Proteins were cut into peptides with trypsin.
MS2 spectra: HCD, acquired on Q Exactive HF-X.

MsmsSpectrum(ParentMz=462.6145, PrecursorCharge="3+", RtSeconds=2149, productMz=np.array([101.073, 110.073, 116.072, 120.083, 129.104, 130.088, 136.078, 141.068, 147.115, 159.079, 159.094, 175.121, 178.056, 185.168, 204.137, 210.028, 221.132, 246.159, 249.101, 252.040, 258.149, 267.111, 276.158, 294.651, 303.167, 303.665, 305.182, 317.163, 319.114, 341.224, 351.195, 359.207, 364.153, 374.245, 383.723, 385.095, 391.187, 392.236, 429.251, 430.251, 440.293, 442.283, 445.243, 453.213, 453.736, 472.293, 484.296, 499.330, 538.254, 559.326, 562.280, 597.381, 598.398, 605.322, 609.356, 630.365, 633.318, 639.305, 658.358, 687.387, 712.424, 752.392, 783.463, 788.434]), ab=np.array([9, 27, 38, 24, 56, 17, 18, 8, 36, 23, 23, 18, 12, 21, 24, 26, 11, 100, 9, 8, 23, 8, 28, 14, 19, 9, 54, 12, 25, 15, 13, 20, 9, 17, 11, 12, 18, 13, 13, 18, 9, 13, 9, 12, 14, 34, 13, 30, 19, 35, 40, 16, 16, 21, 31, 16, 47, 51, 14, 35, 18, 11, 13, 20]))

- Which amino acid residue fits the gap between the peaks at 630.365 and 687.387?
  Peak-to-peak difference 57.022; matches glycine (G), residue mass 57.021.

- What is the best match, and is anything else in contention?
  SKVALVTGAGQGIGK (99%)

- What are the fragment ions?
  101.073 is Imm-Q, 129.104 is y1-H2O, 130.088 is y1-NH3, 147.115 is y1, 204.137 is y2, 341.224 is b7-H2O(2+), 374.245 is y4, 499.330 is b5, 559.326 is y6, 598.398 is b6, 630.365 is y7, 687.387 is y8, 788.434 is y9